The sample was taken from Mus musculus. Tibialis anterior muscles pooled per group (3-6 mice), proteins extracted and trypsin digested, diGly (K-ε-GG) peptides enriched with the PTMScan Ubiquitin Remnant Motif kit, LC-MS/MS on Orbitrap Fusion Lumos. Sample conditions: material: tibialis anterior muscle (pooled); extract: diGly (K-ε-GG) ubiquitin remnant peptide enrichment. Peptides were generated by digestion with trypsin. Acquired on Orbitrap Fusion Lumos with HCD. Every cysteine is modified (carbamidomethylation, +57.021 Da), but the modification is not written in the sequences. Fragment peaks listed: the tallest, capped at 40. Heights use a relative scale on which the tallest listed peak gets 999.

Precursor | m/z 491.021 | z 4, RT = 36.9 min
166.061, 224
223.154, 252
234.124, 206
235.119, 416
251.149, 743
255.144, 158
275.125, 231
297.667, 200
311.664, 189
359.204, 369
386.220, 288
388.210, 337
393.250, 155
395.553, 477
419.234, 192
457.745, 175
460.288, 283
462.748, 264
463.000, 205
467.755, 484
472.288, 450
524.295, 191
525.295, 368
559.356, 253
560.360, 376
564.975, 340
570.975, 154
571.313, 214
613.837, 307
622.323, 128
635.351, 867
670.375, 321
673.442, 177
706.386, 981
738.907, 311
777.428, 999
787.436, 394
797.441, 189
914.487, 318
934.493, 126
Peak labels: 359.204 [y3+] | 472.288 [y4+] | 635.351 [y5+] | 706.386 [y6+] | 777.428 [y7+] | 914.487 [y8+] | 457.745 [y8++] | 613.837 [y11++] | 670.375 [y12++] | 738.907 [y13++] | 787.436 [y14++] | 525.295 [y14+++] | 570.975 [y15+++] | 462.748 [y16++++] | 251.149 [b2+] | 388.210 [b3+] | 622.323 [b5+] | 311.664 [b5++] | 934.493 [b8+] | 467.755 [b8++] | 524.295 [b9++] | 395.553 [b10+++] | 419.234 [b11+++] | 255.144 [y2-NH3+] | 223.154 [a2+] | 235.119 [int. HP] | 275.125 [int. HH] | 463.000 [y16++++ isotope] | 571.313 [y15+++ isotope]
Top candidate: LHHPHLAQLHAAYLSPR [0.99]
Molecular formula: C90H137N29O21
Calculated mass: 1960.0544 Da
Cleavages seen: 13 of 16
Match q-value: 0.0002
Source protein: Obscurin (Obscn, A2AAJ9)
Location: 8641-8657
Organism: Mus musculus
Neutral mass: 1960.055 Da